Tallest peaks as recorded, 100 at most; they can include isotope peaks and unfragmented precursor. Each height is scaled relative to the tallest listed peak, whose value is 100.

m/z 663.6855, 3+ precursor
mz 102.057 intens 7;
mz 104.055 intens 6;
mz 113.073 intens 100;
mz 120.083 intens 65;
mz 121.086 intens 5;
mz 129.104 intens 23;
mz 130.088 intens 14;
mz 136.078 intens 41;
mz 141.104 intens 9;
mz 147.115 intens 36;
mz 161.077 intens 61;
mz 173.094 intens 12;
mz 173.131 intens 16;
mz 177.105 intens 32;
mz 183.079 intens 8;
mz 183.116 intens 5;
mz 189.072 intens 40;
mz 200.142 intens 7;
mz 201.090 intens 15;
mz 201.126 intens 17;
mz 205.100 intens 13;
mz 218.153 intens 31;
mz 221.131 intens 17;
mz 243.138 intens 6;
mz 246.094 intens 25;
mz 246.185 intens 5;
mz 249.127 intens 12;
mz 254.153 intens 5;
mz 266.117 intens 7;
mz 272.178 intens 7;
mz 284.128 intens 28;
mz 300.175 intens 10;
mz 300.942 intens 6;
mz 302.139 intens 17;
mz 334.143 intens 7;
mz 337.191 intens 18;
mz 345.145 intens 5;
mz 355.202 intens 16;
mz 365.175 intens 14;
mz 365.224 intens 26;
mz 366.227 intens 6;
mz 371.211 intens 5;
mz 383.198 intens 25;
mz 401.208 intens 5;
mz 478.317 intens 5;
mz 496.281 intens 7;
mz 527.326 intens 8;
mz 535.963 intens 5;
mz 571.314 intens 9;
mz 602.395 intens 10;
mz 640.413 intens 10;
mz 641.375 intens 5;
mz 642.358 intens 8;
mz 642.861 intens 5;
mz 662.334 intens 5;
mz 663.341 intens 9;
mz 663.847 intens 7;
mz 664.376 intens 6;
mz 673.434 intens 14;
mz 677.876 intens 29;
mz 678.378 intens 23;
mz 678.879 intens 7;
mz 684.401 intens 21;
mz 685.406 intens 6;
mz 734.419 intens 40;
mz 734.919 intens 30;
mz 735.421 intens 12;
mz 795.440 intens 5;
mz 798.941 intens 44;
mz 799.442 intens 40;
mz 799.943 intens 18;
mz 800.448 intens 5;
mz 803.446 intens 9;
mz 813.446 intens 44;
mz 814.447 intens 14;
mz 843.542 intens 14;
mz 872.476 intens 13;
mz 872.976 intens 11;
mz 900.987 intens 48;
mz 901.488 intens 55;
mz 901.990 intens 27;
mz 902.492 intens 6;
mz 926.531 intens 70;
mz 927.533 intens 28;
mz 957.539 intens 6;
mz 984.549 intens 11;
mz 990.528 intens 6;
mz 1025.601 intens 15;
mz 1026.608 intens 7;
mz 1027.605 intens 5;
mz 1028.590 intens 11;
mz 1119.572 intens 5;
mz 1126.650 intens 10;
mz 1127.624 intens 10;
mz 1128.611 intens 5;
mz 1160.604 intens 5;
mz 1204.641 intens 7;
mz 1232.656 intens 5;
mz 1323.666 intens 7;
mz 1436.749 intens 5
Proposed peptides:
1) GMGFEIARPNGAFYIFAK [99%]
Mods: none
Chemical formula: C94H137N23O23S
Precursor error: +18.5 ppm
Intensity explained: 50%
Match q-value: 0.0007
Source protein: Aminotransferase (CKN69_07995, A0A7Z8G448)
Residues: 309-326
Protein's organism: Carnobacterium divergens
Peak annotations: imm E 102.06, imm M 104.06, imm F 120.08, imm F iso1 121.09, y1-H2O 129.10, y1-NH3 130.09, imm Y 136.08, y1 147.12, a2 161.08, y3 2+ 183.12, b2 189.07, y2-H2O 200.14, y2-NH3 201.13, y2 218.15, b3 246.09, int. GFE 334.14, y3 365.22, y3 iso1 366.23, y5 641.38, y11 2+ 642.36, y11 2+ iso1 642.86, y12 2+ 677.88, y12 2+ iso1 678.38, y12 2+ iso2 678.88, y13 2+ 734.42, y13 2+ iso1 734.92, y13 2+ iso2 735.42, y14 2+ 798.94, y14 2+ iso1 799.44, y14 2+ iso2 799.94, y14 2+ iso3 800.45, y15 2+ 872.48, y15 2+ iso1 872.98, y16 2+ 900.99, y16 2+ iso1 901.49, y16 2+ iso2 901.99, y16 2+ iso3 902.49

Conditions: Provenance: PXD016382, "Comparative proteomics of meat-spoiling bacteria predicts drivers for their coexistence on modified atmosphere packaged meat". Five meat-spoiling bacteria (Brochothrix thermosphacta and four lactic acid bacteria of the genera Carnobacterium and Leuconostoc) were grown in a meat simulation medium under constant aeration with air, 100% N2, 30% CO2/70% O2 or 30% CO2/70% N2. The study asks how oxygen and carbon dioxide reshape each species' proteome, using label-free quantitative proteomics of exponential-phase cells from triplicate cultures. The sample: material: bacterial cells; medium: meat simulation medium; time: exponential growth phase. Proteins were proteolysed with trypsin. Fragment spectra were generated by HCD and measured on Q Exactive HF-X.